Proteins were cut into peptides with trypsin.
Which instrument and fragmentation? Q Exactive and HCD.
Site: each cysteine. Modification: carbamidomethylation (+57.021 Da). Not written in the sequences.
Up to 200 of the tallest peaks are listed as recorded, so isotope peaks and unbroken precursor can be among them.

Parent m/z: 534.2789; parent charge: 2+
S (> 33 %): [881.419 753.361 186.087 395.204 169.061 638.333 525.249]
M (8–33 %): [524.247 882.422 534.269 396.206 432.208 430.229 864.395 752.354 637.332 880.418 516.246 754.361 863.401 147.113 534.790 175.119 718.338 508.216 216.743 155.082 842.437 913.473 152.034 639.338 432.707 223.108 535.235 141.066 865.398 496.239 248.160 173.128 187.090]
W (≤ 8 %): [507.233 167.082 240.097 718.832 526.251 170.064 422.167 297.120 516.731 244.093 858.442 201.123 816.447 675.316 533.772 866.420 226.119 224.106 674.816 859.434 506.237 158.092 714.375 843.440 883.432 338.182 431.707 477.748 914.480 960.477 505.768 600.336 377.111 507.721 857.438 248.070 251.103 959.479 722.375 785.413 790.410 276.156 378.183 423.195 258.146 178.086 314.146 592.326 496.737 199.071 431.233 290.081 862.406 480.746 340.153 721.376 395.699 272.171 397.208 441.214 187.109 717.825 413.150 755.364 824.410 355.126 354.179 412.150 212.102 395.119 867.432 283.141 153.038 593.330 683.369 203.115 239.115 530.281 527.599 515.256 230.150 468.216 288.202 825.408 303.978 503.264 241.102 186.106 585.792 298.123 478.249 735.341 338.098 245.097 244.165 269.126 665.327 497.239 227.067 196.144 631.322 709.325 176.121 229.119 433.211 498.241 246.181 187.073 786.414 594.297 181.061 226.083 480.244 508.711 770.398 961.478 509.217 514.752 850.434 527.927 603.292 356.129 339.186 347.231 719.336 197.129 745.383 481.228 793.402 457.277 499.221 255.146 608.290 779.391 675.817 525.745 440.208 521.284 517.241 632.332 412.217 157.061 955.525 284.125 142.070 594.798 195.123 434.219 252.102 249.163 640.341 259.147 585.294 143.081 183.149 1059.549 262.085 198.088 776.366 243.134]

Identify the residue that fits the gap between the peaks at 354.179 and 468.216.
Delta = 114.037; match: asparagine (N) (residue mass 114.043).

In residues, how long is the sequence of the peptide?
12 amino acid residues.

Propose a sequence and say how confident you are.
GPAGANGLPGEK
ID confidence: very strong
Not ruled out: -

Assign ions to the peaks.
y1+	147.113
b2+	155.082
b3+	226.119
a4+	255.146
y2-H2O+	258.146
y2+	276.156
b4+	283.141
PGE internal	284.125
b5+	354.179
LPGE internal	397.208
y4-H2O+	412.217
y4+	430.229
y4+ iso1	431.233
b6+	468.216
y11++	505.768
b7-H2O+	507.233
b7-NH3+	508.216
b7-NH3+ iso1	509.217
y6+	600.336
y7+	714.375
y8+	785.413
y8+ iso1	786.414
y9+	842.437
y9+ iso1	843.440
y10+	913.473
y10+ iso1	914.480
Likely co-fragmented peptide: GQQDLEGYR, 2+, precursor 533.25. Ions: y1+ 175.119, b2+ 186.087, b3+ 314.146, y2+ 338.182, y3+ 395.204, y4+ 524.247, y5+ 637.332, y6+ 752.354, y7+ 880.418